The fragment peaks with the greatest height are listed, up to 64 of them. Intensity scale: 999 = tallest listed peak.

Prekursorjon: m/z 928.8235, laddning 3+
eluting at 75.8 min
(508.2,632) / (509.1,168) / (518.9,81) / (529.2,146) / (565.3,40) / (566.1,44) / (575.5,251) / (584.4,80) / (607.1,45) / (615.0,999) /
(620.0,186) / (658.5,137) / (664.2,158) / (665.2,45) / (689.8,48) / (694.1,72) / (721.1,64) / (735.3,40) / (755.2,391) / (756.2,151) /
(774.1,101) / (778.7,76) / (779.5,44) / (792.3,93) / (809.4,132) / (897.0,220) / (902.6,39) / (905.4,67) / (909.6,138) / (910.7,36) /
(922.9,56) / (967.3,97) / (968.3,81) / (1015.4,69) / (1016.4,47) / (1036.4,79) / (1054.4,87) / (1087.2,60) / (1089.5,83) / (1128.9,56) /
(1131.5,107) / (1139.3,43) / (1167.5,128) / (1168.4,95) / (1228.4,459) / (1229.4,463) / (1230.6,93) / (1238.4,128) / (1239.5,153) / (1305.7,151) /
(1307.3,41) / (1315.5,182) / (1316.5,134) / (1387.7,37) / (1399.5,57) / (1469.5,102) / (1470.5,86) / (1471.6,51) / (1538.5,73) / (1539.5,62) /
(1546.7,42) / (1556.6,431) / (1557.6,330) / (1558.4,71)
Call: (tmt)-VSLPEPDSIAC(cam)ASPPELQGVPVHR
Certainty: 99%
Mods: a TMT 6/10/11-plex tag on the N-terminus and carbamidomethylation on C11
Calculated mass: 2783.4479 Da
Precursor error: +0.3 ppm
Explained intensity: 72%
Bonds covered: 15 of 23
Protein: Immunoglobulin superfamily containing leucine-rich repeat protein 2 (Islr2, Q5RKR3)
Location: 201-224
Observed mass: 2783.449 Da
Explained peaks: 615.0 -> y11^2+ | 508.2 -> y4 | 1228.4 -> y11 or y23^2+ | 1556.6 -> b13 | 755.2 -> b5 | 1557.6 -> b13 iso1 | 1315.5 -> y12 | 509.1 -> y4 iso1 | 664.2 -> y6 | 756.2 -> b5 iso1 | 1305.7 -> b23^2+ | 529.2 -> b3 | 909.6 -> y17^2+ | 658.5 -> y12^2+ | 1316.5 -> y12 iso1 | 809.4 -> y15^2+ | 1167.5 -> b9 | 1238.4 -> b10 | 1131.5 -> y10 | 1469.5 -> b12 | 774.1 -> y14^2+ | 967.3 -> b7 or y18^2+ | 1168.4 -> b9 iso1 | 792.3 -> y7 | 1054.4 -> b8 | 1470.5 -> b12 iso1 | 1089.5 -> b19^2+ | 1036.4 -> b8-H2O | 778.7 -> b13^2+ | 1015.4 -> y19^2+ | 905.4 -> y8 | 1128.9 -> y21^2+ | 665.2 -> y6 iso1 | 607.1 -> y5 | 566.1 -> y10^2+ | 1546.7 -> y14 | 735.3 -> b12^2+

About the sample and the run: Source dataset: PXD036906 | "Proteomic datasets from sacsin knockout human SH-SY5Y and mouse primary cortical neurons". The sample comes from Mus musculus. Proteins were cut into peptides with trypsin. Tandem mass spectra were obtained by CID. Low-resolution MS/MS; allow 0.5 m/z on fragment masses.